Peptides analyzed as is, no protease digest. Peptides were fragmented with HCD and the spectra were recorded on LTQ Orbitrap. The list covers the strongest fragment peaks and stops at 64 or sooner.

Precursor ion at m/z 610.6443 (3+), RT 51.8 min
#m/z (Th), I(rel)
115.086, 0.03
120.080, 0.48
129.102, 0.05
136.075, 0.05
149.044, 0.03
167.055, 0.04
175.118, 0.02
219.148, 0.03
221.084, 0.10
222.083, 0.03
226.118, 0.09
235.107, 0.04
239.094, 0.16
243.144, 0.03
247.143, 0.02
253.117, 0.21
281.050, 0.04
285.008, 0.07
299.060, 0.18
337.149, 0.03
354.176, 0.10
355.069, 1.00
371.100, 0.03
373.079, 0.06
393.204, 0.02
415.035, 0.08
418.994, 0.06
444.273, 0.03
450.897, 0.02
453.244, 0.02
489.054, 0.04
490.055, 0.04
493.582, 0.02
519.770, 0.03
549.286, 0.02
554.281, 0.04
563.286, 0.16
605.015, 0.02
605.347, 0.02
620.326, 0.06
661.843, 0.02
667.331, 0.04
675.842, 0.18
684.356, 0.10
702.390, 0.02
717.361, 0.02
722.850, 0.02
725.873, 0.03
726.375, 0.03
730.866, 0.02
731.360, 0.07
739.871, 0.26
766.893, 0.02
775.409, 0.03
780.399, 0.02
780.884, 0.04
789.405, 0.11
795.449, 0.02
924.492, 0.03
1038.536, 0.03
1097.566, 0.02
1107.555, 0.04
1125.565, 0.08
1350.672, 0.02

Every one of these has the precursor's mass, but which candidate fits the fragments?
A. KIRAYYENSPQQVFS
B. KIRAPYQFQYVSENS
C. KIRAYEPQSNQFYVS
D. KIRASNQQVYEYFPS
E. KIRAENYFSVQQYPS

A = KIRAYYENSPQQVFS. How many b and y ions match? 11 for A, 0 for B, 0 for C, 0 for D and 0 for E.

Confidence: 0.99
Marked peaks:
y_2	253.117
b_6	795.449
b_7	924.492
b_8	1038.536
b_8²⁺	519.770
b_9	1125.565
b_9²⁺	563.286
b_11	1350.672
b_11²⁺	675.842
b_12²⁺	739.871
b_13²⁺	789.405
y_2-H2O	235.107
b_9-H2O	1107.555
b_9-H2O²⁺	554.281
b_11-NH3²⁺	667.331
b_12-H2O²⁺	730.866
b_12-NH3²⁺	731.360
b_13-H2O²⁺	780.399
b_13-NH3²⁺	780.884
a_9	1097.566
int. VF-CO	219.148
int. PQ	226.118
int. VF	247.143
int. PQQ	354.176
int. PQQV	453.244
immonium F	120.080
immonium Y	136.075